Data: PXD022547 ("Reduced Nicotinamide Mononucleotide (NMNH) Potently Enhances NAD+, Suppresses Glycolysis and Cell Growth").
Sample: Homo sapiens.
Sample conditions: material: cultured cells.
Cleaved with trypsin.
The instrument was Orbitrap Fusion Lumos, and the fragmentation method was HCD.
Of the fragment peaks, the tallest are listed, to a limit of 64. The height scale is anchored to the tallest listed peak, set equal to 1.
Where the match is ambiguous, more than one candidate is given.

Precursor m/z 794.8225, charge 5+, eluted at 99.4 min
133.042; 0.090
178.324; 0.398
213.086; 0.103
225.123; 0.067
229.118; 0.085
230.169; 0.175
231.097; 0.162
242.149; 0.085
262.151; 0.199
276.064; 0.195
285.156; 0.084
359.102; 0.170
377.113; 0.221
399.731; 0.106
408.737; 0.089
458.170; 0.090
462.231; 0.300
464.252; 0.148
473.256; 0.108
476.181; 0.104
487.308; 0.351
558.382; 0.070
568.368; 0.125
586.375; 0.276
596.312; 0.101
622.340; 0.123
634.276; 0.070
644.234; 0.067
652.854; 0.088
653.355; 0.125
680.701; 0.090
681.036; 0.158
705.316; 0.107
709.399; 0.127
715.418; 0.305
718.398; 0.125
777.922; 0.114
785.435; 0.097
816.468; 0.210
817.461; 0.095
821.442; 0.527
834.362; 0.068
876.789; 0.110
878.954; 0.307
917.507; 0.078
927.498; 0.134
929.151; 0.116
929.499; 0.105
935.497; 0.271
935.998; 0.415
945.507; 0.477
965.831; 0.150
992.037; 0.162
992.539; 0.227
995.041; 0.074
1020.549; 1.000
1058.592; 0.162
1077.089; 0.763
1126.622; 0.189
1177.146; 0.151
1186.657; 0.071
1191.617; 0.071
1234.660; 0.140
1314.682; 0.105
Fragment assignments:
y2	262.151
y4	462.231
y6	634.276
y7	705.316
y8	834.362
y9	1191.617
y9^2	596.312
y10^2	652.854
y11^2	709.399
y12^2	777.922
y13^2	821.442
y14^2	878.954
y15^2	935.497
y16^2	992.037
y17^2	1020.549
y17^3	680.701
y18^2	1077.089
y18^3	718.398
y19^2	1126.622
y20^2	1177.146
y21^2	1234.660
y22^2	1314.682
y22^3	876.789
b2	487.308
b3	586.375
b4	715.418
b5	816.468
b5^2	408.737
b6	945.507
b6^2	473.256
b7	1058.592
b8	1186.657
b9^2	622.340
b3-H2O	568.368
b5-H2O^2	399.731
b6-H2O	927.498
b6-H2O^2	464.252
a3	558.382
a6	917.507
int(ET-H2O)	213.086
int(VE)	229.118
int(ET)	231.097
int(LQ)	242.149
int(C(cam)D)	276.064
int(QGV)	285.156
int(C(cam)DT-H2O)	359.102
int(C(cam)DT)	377.113
int(VC(cam)DT)	476.181
imm(C(cam))	133.042
cleaved tag	230.169
y10^2+i	653.355
y17^3+i	681.036
y15^2+i	935.998
y16^2+i	992.539
Sequences that fit: {"EK(tmt)VETELQGVC(cam)DTVLGLLDSHLIK(tmt)EAGDAESR": "98%"}
Calculated mass: 3969.0771 Da
Mass error: -0.2 ppm
Explained intensity: 89%
From protein: 14-3-3 protein sigma (SFN, P31947)
Order taken from the database: E1-K2, G27-D28, A29-E30, S31-R32